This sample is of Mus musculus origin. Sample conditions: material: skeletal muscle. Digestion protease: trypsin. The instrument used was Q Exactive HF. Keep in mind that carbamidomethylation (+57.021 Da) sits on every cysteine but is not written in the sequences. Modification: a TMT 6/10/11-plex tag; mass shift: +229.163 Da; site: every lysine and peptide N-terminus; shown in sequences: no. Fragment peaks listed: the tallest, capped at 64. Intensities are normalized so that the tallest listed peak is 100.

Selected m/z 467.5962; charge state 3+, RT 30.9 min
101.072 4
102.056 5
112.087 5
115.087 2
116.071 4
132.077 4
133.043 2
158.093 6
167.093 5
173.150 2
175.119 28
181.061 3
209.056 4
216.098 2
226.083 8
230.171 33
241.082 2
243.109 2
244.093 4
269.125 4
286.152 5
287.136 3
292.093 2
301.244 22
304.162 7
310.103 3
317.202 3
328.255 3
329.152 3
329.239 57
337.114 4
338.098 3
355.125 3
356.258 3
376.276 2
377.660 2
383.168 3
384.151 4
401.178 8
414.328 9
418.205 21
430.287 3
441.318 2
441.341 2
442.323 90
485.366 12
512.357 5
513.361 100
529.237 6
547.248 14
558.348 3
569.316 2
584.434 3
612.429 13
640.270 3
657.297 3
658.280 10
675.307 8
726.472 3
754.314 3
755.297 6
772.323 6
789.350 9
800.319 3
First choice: VLAVNQENER
Est. probability: 99%
Modifications: only the fixed ones | Monoisotopic mass: 1399.7622 Da | Mass error: +3.2 ppm | Intensity explained: 84% | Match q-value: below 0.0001 | From protein: Alpha-actinin-2 (Actn2, Q9JI91) | Taxon: Mus musculus | Residues whose order the peaks leave open: none
Labelled peaks:
* 101.072 = Q immonium
* 102.056 = E immonium
* 112.087 = R-NH3 immonium
* 158.093 = y1-NH3
* 175.119 = y1
* 216.098 = internal-EN-CO
* 226.083 = internal-EN-H2O
* 230.171 = whole tag
* 243.109 = internal-NQ
* 244.093 = internal-EN
* 286.152 = y2-H2O
* 287.136 = y2-NH3
* 301.244 = a1
* 304.162 = y2
* 329.152 = y5-H2O++
* 329.239 = b1
* 401.178 = y3-NH3
* 414.328 = a2
* 418.205 = y3
* 442.323 = b2
* 485.366 = a3
* 513.361 = b3
* 529.237 = y4-H2O
* 547.248 = y4
* 584.434 = a4
* 612.429 = b4
* 657.297 = y5-H2O
* 658.280 = y5-NH3
* 675.307 = y5
* 726.472 = b5
* 772.323 = y6-NH3
* 789.350 = y6